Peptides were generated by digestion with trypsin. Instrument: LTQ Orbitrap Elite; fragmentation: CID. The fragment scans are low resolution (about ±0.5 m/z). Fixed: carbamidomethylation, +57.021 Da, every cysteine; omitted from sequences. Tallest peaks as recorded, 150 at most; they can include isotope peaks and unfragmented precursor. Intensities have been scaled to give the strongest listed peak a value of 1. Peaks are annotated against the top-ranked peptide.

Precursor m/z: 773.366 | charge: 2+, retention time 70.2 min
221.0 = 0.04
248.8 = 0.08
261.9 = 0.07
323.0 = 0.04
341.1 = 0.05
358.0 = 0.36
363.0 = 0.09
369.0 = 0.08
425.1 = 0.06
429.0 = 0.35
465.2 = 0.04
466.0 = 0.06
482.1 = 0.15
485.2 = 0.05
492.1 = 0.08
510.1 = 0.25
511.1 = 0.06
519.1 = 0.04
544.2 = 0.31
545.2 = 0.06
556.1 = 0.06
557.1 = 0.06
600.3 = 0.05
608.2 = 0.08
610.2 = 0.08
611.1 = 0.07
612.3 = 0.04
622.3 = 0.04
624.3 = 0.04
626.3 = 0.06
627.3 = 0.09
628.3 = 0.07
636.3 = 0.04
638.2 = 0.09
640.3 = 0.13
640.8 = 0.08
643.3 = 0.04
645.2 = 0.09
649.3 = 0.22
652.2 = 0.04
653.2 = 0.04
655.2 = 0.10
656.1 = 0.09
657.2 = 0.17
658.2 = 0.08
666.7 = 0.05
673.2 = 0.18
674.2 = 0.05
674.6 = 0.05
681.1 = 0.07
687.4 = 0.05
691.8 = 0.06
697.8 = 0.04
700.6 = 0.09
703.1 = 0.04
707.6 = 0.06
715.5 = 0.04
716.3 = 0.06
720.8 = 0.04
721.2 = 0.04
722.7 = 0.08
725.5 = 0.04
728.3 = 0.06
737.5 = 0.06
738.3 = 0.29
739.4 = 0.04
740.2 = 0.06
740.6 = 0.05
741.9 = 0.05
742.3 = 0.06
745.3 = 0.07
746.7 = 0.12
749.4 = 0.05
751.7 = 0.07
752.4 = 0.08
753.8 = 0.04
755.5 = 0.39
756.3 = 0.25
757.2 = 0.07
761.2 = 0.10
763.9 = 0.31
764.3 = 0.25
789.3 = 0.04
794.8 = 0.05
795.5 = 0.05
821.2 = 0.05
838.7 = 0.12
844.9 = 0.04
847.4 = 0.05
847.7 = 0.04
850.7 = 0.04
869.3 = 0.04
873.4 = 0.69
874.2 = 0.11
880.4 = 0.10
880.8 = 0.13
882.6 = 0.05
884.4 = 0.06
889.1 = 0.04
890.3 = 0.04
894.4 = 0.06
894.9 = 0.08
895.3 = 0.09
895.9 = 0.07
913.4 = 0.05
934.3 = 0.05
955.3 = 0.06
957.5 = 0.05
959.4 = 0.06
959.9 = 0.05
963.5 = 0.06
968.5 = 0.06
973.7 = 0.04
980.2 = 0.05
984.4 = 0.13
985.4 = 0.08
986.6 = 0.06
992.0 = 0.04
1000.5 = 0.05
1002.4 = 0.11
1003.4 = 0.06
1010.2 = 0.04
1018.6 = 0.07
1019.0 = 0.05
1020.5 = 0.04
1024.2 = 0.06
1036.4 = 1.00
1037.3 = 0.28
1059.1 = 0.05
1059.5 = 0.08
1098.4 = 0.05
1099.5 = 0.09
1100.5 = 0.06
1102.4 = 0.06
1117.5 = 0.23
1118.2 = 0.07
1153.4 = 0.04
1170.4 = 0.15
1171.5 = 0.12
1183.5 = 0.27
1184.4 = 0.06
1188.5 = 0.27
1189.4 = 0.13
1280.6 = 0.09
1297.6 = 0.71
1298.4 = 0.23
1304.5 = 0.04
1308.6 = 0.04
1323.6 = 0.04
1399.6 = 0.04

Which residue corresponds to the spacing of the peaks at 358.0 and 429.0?
Spacing 71.0 -> alanine (A), residue mass 71.0.

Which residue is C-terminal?
K (lysine).

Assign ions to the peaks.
[(1036.4, "y9"), (1297.6, "y11"), (873.4, "y8"), (358.0, "y3"), (429.0, "y4"), (544.2, "y5"), (1037.3, "y9 13C"), (1183.5, "y10"), (1188.5, "b10"), (510.1, "b4"), (764.3, "p-H2O++"), (1117.5, "b9"), (1298.4, "y11 13C"), (649.3, "y11++"), (673.2, "b5"), (657.2, "y6"), (1170.4, "b10-H2O"), (482.1, "a4"), (984.4, "b8-H2O"), (640.3, "y6-NH3 or y11-H2O++"), (1189.4, "b10 13C"), (1171.5, "b10-H2O 13C"), (874.2, "y8 13C"), (1002.4, "b8"), (655.2, "b5-H2O"), (363.0, "b3"), (645.2, "a5"), (985.4, "b8-H2O 13C"), (722.7, "y12++"), (492.1, "b4-H2O"), (658.2, "y6 13C"), (511.1, "b4 13C"), (545.2, "y5 13C"), (1003.4, "b8 13C"), (1184.4, "y10 13C"), (674.2, "b5 13C"), (341.1, "y3-NH3"), (1399.6, "b12"), (221.0, "a2")]

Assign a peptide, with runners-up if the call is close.
TFNFYTDLDAPNK (99%)

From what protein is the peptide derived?
Restriction endonuclease (EHI47_06360, A0A444I8P3, Rhizobium leguminosarum), residues 95 to 107 (shared; other genes: 1).

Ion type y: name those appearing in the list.
y3, y4, y5, y6, y8, y9, y10, y11 and y12.